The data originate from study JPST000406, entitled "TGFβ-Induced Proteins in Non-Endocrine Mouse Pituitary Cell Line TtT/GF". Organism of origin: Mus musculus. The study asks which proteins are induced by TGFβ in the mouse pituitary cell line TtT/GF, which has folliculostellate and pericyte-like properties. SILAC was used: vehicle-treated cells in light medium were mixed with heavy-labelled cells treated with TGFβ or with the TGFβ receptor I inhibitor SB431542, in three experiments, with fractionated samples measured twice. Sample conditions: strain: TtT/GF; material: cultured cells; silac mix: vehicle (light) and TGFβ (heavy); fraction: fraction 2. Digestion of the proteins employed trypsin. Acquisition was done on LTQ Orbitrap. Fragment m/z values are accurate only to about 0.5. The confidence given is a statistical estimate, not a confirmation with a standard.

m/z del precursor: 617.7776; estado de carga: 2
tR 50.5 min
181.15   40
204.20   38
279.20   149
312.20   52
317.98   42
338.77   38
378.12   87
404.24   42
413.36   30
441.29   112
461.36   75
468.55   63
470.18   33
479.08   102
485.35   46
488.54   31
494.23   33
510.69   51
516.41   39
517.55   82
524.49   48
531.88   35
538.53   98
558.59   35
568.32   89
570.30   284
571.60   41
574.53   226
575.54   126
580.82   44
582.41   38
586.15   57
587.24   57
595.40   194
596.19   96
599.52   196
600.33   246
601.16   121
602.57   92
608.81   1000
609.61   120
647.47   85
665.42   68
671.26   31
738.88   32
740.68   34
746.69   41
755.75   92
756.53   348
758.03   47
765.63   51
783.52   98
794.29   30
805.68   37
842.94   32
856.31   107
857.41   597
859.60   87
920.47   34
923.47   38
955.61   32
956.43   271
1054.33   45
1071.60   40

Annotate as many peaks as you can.
608.81  precursor-H2O(2+)
857.41  y6
756.53  y5
570.30  y4
956.43  y7
279.20  b2
441.29  y3
479.08  b4 or y7(2+)
378.12  b3
647.47  b5-H2O
461.36  b4-H2O
665.42  b5
312.20  y2
181.15  y1
1071.60  y8
923.47  b7
794.29  b6

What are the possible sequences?
YDVTWEEMR[Label:13C(6)] (99%)